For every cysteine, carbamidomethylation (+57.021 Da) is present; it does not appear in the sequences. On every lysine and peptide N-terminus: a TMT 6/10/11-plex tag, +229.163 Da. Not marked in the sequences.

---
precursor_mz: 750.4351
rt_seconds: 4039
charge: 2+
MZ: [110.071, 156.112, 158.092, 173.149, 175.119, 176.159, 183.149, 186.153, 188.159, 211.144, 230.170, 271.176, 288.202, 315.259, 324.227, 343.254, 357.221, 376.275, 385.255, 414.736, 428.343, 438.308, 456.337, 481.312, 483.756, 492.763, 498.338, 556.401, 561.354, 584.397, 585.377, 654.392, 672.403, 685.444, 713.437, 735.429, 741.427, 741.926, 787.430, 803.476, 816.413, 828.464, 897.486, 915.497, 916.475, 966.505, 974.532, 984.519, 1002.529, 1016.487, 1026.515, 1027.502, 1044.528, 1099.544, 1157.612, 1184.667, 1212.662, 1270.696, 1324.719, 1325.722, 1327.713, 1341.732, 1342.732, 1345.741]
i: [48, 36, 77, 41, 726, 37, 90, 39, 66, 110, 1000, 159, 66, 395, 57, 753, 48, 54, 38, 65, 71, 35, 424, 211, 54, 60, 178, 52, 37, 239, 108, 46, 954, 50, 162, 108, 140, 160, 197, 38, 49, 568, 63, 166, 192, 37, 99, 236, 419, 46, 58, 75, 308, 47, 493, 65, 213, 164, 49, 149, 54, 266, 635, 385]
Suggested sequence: LLQEDSSPLLR, confident, 99%
Modified residues: only the fixed ones | Molecular formula: C63[13C]4H115N16[15N]O21 | Theoretical neutral mass: 1498.8558 Da | Cleavages seen: 9 of 10 | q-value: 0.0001 | Neutral mass: 1498.856 Da
Ions assigned: y1-17 158.092, y1 175.119, int. PL-28 183.149, int. PL 211.144, whole tag 230.170, y2-17 271.176, y2 288.202, a1 315.259, int. PLL 324.227, b1 343.254, a2 428.343, b2 456.337, y4-17 481.312, y4 498.338, a3 556.401, b3 584.397, y6-18 654.392, y6 672.403, a4 685.444, b4 713.437, parent-18^2 741.427, parent-17^2 741.926, y7 787.430, b5 828.464, b6-18 897.486, b6 915.497, y8 916.475, a7 974.532, b7-18 984.519, b7 1002.529, y9-18 1026.515, y9-17 1027.502, y9 1044.528, y10 1157.612, a9 1184.667, b9 1212.662

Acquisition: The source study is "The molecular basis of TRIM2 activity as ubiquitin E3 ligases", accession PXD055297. Species listed for the study: Homo sapiens and Mus musculus. Proteins were proteolysed with trypsin. Ions fragmented via HCD.